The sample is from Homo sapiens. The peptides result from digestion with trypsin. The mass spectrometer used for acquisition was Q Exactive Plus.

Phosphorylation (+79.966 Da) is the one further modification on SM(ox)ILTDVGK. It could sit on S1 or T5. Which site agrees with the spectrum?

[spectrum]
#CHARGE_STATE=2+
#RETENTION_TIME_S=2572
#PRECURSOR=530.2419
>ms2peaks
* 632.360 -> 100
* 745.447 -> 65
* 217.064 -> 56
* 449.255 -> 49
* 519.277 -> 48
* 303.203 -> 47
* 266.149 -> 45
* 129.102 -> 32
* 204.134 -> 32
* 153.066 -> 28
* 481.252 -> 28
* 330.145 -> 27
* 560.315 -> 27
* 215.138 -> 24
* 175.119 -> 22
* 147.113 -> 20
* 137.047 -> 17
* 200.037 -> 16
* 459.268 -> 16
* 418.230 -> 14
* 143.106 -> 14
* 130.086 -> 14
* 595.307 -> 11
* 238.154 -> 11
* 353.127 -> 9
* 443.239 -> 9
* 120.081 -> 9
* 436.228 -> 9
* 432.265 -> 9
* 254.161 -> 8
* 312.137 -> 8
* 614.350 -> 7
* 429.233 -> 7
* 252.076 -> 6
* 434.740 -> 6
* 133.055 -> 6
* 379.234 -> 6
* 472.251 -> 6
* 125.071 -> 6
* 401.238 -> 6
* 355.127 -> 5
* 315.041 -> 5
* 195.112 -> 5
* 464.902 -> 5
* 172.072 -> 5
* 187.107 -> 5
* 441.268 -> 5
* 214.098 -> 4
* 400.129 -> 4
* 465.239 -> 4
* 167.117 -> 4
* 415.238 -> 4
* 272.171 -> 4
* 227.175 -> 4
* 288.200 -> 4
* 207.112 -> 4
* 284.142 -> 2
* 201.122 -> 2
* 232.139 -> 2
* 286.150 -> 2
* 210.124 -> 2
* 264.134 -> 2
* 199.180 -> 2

Agreement with y5 at 519.277, y6 at 632.360 and y7 at 745.447 is found for S1 but not for T5. The modified site is S1, giving S(ph)M(ox)ILTDVGK.

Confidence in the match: secure, 99%
Annotated peaks: {"129.102": "y1-H2O", "130.086": "y1-NH3", "147.113": "y1", "187.107": "y2-NH3", "199.180": "int(IL-CO)", "204.134": "y2", "215.138": "int(LT)", "217.064": "b2-H3PO4", "227.175": "int(IL)", "303.203": "y3", "315.041": "b2", "330.145": "b3-H3PO4", "400.129": "a3", "418.230": "y4", "429.233": "int(LTDV)", "481.252": "precursor-H3PO4^2", "519.277": "y5", "614.350": "y6-H2O", "632.360": "y6", "745.447": "y7"}